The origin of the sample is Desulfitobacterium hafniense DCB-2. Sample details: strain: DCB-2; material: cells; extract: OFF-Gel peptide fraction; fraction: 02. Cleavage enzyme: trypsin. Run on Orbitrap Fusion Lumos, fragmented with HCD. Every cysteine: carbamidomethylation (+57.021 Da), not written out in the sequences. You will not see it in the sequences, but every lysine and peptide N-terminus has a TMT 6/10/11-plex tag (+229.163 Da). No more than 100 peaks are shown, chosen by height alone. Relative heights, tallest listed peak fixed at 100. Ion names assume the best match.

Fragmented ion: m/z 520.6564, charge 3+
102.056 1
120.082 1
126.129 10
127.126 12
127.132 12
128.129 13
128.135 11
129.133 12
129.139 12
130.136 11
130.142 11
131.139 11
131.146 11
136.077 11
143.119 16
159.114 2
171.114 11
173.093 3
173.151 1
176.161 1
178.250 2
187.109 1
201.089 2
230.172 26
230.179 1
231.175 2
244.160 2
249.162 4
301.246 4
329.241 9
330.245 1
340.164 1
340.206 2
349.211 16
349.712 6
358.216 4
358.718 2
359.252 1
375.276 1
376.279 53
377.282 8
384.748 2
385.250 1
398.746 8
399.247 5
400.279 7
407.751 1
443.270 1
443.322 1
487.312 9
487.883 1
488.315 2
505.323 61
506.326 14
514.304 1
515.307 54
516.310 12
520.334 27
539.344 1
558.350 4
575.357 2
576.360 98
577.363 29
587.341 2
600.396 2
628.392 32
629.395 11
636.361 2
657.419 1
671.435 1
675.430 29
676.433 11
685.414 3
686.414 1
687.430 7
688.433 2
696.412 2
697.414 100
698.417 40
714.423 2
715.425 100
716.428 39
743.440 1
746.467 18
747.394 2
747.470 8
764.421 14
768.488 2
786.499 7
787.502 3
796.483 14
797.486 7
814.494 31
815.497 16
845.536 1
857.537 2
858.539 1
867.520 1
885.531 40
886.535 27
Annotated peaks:
ion	m/z
E immonium	102.06
reporter	126.13
reporter	127.13
reporter	127.13
reporter	128.13
reporter	128.14
reporter	129.13
reporter	129.14
reporter	130.14
reporter	130.14
reporter	131.14
reporter	131.15
int(VA-CO)	143.12
int(SV-CO)	159.11
int(VA)	171.11
int(AE-CO)	173.09
int(SV)	187.11
int(AE)	201.09
whole tag	230.17
whole tag 13C	231.18
y2-H2O 2+	244.16
a1	301.25
b1	329.24
b1 13C	330.25
y1-NH3	359.25
y1	376.28
y1 13C	377.28
b2	400.28
a3	487.31
a3 13C	488.32
y2	505.32
y2 13C	506.33
b3	515.31
b3 13C	516.31
y3-H2O	558.35
y3	576.36
y3 13C	577.36
a4	600.40
b4	628.39
b4 13C	629.40
y4-H2O	657.42
y4	675.43
y4 13C	676.43
a5	687.43
a5 13C	688.43
b5-H2O	697.41
b5-H2O 13C	698.42
b5	715.43
b5 13C	716.43
y5	746.47
y5 13C	747.47
a6	786.50
a6 13C	787.50
b6-H2O	796.48
b6-H2O 13C	797.49
b6	814.49
b6 13C	815.50
y6	845.54
a7	857.54
a7 13C	858.54
b7-H2O	867.52
b7	885.53
b7 13C	886.54
Sequence: VADLSVAVAEK
Posterior probability: 0.99
Modifications: only the fixed ones
Mass error: +8.8 ppm
Share of listed intensity explained: 89%
Peptide ends: one end was not made by the enzyme
Order taken from the database: none